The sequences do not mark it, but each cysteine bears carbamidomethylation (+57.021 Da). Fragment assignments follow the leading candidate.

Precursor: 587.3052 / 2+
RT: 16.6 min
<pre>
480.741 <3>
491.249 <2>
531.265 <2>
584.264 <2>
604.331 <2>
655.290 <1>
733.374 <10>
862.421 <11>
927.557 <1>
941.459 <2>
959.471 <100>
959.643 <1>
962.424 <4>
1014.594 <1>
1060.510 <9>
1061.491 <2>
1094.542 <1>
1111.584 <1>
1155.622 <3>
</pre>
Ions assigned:
491.249,y5
604.331,y6 +L
733.374,y7 +E
862.421,y8 +E
959.471,y9 +P
1060.510,y10 +T
941.459,y9-H2O
Rank 1: ITPEELDASAK, 0.99
PTMs: none
Monoisotopic mass: 1172.5925 Da
Bond coverage: 6 of 10
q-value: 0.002
Neutral mass: 1172.596 Da
Termini: one end was not made by the enzyme
Order not shown by the fragments: D7-K11

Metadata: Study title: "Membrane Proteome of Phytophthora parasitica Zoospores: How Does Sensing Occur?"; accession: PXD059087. Derived from Phytophthora nicotianae. Conditions of this sample: material: zoospore flagella membrane fraction; time: zoospore stage; medium: V8 liquid medium, then 2% water agar for 7 days, zoospores released in water; extract: membrane-enriched (Mem-PER), SDS-PAGE gel band in-gel tryptic digest. Enzyme used for proteolysis: trypsin. Data were collected on timsTOF Pro.